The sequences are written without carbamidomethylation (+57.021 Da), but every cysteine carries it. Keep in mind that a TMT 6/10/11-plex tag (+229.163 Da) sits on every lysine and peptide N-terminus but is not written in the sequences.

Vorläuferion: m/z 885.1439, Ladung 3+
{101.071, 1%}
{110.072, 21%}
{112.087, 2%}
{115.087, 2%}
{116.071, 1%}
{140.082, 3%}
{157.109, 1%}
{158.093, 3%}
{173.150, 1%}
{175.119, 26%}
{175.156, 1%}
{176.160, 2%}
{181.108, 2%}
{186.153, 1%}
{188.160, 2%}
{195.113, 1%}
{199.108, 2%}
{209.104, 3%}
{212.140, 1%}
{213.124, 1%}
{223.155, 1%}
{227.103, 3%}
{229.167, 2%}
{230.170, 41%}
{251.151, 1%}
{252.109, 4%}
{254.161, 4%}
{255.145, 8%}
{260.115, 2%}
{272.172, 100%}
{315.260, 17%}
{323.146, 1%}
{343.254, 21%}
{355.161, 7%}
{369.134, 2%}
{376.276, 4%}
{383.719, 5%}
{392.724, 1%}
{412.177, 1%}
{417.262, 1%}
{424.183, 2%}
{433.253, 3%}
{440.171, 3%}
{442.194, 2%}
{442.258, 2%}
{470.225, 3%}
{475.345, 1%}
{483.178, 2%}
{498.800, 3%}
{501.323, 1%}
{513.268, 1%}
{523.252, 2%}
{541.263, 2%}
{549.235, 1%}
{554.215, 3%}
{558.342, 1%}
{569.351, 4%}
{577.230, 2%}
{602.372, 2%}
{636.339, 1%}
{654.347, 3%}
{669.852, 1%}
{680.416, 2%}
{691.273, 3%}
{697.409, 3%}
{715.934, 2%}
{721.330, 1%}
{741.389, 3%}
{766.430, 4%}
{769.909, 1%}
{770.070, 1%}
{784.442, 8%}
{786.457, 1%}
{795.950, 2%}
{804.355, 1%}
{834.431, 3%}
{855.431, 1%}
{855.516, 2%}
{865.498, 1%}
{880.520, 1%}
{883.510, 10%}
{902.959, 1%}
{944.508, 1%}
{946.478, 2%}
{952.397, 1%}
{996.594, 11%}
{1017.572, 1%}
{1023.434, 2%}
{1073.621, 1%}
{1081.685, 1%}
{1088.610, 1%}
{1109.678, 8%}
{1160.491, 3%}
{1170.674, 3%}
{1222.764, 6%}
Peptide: IPEQSVLLLHACAHNPTGVDPR 99%
PTMs: only the fixed ones
Formula: C113[13C]4H190N33[15N]O34S
Calculated monoisotopic mass: 2652.4009 Da
Matched intensity: 80%
Backbone bonds with an ion: 15 of 21
From protein: Aspartate aminotransferase, mitochondrial (Got2, P05202)
Species: Mus musculus
Precursor neutral mass: 2652.410 Da
Order not shown by the fragments: P2-E3, A13-H14, P16-D20
Peak annotations: 272.172 is y2, 230.170 is cleaved tag, 175.119 is y1, 110.072 is H immonium, 343.254 is b1, 315.260 is a1, 996.594 is b7, 883.510 is b6, 1109.678 is b8, 255.145 is y2-NH3, 784.442 is b5, 355.161 is internal PEQ, 1222.764 is b9, 766.430 is b5-H2O, 252.109 is internal HN, 254.161 is y2-H2O, 569.351 is b3, 209.104 is internal HA, 741.389 is y7, 158.093 is y1-NH3, 227.103 is internal PE, 654.347 is internal PEQSVL, 470.225 is internal PTGVD, 697.409 is b4, 440.171 is internal HACA, 483.178 is internal CAHN, 369.134 is internal HAC, 112.087 is R-NH3 immonium, 442.194 is internal PEQS, 855.516 is a6, 680.416 is b10 2+, 181.108 is internal HA-CO, 199.108 is internal PT, 795.950 is b12 2+, 715.934 is b11 2+, 541.263 is internal PEQSV, 157.109 is y1-H2O, 251.151 is internal LH, 101.071 is Q immonium, 865.498 is b6-H2O, 855.431 is y8, 323.146 is internal AHN, 223.155 is internal LH-CO, 1081.685 is a8

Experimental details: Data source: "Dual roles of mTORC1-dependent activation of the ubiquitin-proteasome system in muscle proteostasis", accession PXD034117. The biological source of the sample is Mus musculus. Experimental condition: material: skeletal muscle. Cleavage enzyme: trypsin. Measurements were performed with Q Exactive HF as the instrument.